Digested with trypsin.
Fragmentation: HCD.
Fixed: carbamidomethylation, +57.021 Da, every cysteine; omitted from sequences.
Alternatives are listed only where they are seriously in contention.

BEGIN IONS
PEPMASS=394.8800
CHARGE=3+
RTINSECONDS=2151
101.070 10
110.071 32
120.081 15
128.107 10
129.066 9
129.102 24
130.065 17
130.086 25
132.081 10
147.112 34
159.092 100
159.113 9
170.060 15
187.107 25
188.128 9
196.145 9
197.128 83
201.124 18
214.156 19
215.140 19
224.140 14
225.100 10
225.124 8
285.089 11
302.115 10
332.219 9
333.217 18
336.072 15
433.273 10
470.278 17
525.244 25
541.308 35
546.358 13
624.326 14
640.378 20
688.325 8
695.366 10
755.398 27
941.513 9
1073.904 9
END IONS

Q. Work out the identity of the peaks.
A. W immonium = 159.092, y5 = 541.308, y1 = 147.112, H immonium = 110.071, y7 = 755.398, internal SV = 187.107, b4-H2O = 525.244, y1-NH3 = 130.086, y1-H2O = 129.102, y6 = 640.378, a2 = 214.156, y3 = 333.217, y4 = 470.278, b2-H2O = 224.140, b5-H2O = 624.326, internal HS = 225.100, a1 = 101.070, internal WD = 302.115, internal SV-CO = 159.113, b2-NH3 = 225.124

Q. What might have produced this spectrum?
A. QLWDVAHSVK [0.99]

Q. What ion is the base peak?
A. Ion W immonium is the peak at m/z 159.092: the immonium ion of tryptophan.

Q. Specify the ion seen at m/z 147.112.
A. m/z 147.112: y1, the last residue (K), charge 1+.

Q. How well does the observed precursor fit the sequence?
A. Against the calculated m/z of 394.8804, the error is -1.0 ppm.